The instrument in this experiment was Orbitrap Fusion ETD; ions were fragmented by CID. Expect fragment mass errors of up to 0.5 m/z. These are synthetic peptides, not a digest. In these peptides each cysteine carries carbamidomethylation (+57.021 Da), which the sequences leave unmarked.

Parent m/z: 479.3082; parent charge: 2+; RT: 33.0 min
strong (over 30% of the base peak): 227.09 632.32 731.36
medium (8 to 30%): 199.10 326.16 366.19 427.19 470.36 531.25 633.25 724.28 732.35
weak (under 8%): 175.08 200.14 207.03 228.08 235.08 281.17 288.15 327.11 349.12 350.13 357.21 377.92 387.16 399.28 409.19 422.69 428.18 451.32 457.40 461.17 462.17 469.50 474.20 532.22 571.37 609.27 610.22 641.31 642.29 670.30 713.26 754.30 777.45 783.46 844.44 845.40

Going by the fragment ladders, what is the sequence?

The neutral mass of the precursor (m/z 479.3082, 2+) is 956.602 Da.

y ladder, starting at 19.018 for water plus a proton, read from the C-terminus:
y1 175.08: +156.06 = R
y2 288.15: +113.07 = L/I
y3 387.16: +99.01 = V
y4 474.20: +87.04 = S
y5 531.25: +57.05 = G
y6 632.32: +101.07 = T
y7 731.36: +99.04 = V
y8 844.44: +113.08 = L/I
The last y ion falls 113.17 short of MH+, which corresponds to L/I

b series from the N-terminal end, starting value H+ (1.007):
b2 227.09: +226.08 = perhaps E + P, or L/I + L/I (order unknown)
b3 326.16: +99.07 = V
b4 427.19: +101.03 = T
b? 670.30: +243.11 = perhaps D + K/Q, or E + N, or G + W, or R + S (order unknown)
b? 783.46: +113.16 = L/I
Step from the last b ion to MH+ less water: 156.14 = R

ILVTGSVIR matches; calculated mass 956.602 Da. The steps do not tell L from I, so the letters chosen there are not shown by the ladders.

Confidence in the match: confident, 99%
Peak assignments:
175.08 y1+
199.10 a2+
227.09 b2+
288.15 y2+
326.16 b3+
357.21 y7-H2O++
366.19 y7++
387.16 y3+
409.19 b4-H2O+
427.19 b4+
428.18 b4+ isotope
470.36 prec-H2O++
474.20 y4+
531.25 y5+
532.22 y5+ isotope
632.32 y6+
633.25 y6+ isotope
670.30 b7+
731.36 y7+
732.35 y7+ isotope
783.46 b8+
844.44 y8+
845.40 y8+ isotope